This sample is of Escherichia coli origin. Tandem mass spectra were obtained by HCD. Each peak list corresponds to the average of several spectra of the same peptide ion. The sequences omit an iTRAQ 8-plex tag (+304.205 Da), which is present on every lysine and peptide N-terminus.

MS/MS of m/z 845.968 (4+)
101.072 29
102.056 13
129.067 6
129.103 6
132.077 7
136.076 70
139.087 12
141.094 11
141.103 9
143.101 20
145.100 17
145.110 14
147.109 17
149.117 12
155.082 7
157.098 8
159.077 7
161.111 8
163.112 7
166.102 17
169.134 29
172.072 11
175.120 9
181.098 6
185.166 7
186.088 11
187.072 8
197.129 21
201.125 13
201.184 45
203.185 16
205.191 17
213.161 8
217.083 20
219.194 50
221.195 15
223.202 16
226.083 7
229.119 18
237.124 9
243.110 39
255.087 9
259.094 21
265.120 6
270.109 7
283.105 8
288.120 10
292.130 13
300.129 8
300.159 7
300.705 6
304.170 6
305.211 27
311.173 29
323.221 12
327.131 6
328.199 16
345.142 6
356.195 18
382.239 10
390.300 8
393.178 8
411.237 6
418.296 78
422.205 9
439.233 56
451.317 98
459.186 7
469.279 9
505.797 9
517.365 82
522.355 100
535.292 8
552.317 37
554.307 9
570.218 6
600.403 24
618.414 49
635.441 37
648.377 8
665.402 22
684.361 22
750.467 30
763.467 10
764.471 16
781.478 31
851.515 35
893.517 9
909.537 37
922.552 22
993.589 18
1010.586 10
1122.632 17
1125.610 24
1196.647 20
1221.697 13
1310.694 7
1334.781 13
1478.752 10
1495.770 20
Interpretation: LVTYQTDANGQPVNQILVEAATDIAK, 0.99
Mods: only the fixed ones
Elemental formula: C135[13C]14H246N38[15N]2O48
Theoretical neutral mass: 3379.8449 Da
Matched intensity: 71%
Backbone bonds with an ion: 20 of 25
Source protein: Succinate--CoA ligase [ADP-forming] subunit beta (sucC, P0A836)
Location: 81-106
Residues whose order the peaks leave open: G10-Q11, P12-I16
Labelled peaks: 451.32: y1 | 522.36: y2 | 635.44: y3 | 750.47: y4 | 851.52: y5 | 922.55: y6 | 993.59: y7 | 1122.63: y8 | 1221.70: y9 | 1334.78: y10 | 418.30: b1 | 517.37: b2 | 618.41: b3 | 781.48: b4 | 909.54: b5 | 1010.59: b6 | 1125.61: b7 | 1196.65: b8 | 1310.69: b9 | 1495.77: b11 | 600.40: b3-18 | 763.47: b4-18 | 1478.75: b11-17 | 390.30: a1 | 159.08: internal DA-28 | 169.13: internal PV-28 | 172.07: internal NG | 185.17: internal LV-28 | 186.09: internal AN | 187.07: internal DA | 197.13: internal PV | 201.13: internal VT | 213.16: internal LV | 217.08: internal TD | 229.12: internal VE | 237.12: internal TY-28 | 243.11: internal NQ | 265.12: internal TY | 270.11: internal TDA-18 | 288.12: internal TDA | 292.13: internal YQ | 300.13: internal NGQ | 300.16: internal VEA | 311.17: internal PVN | 327.13: internal QTD-18 | 345.14: internal QTD | 356.20: internal NQI | 393.18: internal TYQ | 439.23: internal QPVN | 469.28: internal NQIL | 552.32: internal PVNQI | 665.40: internal PVNQIL | 101.07: immonium Q | 102.06: immonium E | 136.08: immonium Y | 305.21: tag ion